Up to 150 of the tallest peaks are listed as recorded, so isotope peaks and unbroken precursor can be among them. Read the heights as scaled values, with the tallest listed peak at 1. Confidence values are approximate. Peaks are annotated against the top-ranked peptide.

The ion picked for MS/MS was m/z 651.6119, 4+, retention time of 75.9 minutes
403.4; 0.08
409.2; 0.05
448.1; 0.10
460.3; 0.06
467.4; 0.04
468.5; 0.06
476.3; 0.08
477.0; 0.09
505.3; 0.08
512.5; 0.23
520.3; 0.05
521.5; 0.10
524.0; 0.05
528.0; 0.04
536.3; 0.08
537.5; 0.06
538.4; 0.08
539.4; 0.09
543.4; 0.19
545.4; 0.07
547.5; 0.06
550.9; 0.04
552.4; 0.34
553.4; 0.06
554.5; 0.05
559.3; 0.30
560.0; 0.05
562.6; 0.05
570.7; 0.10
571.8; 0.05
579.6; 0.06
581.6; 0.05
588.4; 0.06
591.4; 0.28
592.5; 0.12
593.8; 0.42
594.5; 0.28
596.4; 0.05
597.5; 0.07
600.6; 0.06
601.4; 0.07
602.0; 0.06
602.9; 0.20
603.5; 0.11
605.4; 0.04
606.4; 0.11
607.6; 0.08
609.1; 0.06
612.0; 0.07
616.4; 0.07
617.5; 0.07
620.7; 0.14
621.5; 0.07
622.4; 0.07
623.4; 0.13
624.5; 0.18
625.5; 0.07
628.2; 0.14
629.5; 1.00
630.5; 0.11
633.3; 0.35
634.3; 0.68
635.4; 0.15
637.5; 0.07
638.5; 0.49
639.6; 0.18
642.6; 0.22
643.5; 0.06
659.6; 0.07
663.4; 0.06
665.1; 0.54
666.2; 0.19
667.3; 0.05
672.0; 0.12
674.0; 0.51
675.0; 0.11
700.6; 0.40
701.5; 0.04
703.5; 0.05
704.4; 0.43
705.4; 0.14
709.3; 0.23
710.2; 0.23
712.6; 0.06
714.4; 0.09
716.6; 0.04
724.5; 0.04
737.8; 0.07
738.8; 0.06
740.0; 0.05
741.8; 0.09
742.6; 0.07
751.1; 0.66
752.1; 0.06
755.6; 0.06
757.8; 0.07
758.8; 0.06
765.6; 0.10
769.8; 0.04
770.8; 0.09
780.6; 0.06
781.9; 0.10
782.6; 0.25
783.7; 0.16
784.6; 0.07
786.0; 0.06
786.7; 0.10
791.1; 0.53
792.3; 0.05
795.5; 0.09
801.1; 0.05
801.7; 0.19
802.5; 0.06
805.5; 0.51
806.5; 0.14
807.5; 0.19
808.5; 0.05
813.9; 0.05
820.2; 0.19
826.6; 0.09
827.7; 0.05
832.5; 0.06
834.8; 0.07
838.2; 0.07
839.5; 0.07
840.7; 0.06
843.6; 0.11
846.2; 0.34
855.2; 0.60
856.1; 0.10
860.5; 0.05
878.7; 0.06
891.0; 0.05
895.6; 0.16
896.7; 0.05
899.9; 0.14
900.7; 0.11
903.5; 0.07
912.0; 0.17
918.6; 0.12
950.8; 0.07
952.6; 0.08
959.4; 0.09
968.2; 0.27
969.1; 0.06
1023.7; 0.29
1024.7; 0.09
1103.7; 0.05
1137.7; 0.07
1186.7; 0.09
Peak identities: 403.4: y7++ | 476.3: y4 | 552.4: y10++ or b6-H2O | 591.4: y5 | 592.5: y5 iso1 | 629.5: b13++ | 638.5: y12++ | 665.1: b14++ | 674.0: y13++ | 700.6: b15++ | 704.4: y6 | 705.4: y6 iso1 | 751.1: b16++ | 765.6: b8-NH3 | 782.6: b8 | 783.7: b8 iso1 | 791.1: y15++ | 805.5: y7 | 806.5: y7 iso1 | 826.6: y16++ | 843.6: b18++ | 855.2: y17++ | 895.6: b9 | 896.7: b9 iso1 | 918.6: y8 | 952.6: b10 | 968.2: y19++ | 1023.7: b11 | 1024.7: b11 iso1 | 1103.7: y10 | 1186.7: b12 or y11-H2O
Top hit: ALLGNTVLLGAYAAATGQLTLDDLTK, probability 99%
Formula: C116H195N29O38
Precursor error: -1.3 ppm
Intensity explained: 42%
Measured neutral mass: 2602.418 Da
Residues the ladder does not order: A1-V7, Y12-A13, G17-Q18, D23-K26

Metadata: Sample details: run type: fraction series; organism: Methanosaeta and Candidatus Velamenicoccus archaeovorus (enrichment culture); material: cells; medium: methanogenic medium with limonene as carbon source; fraction: gel slice 10. The digest was prepared with trypsin. Fragmentation was carried out by CID, with LTQ Orbitrap Velos as the instrument. Fragment tolerance: 0.5 m/z.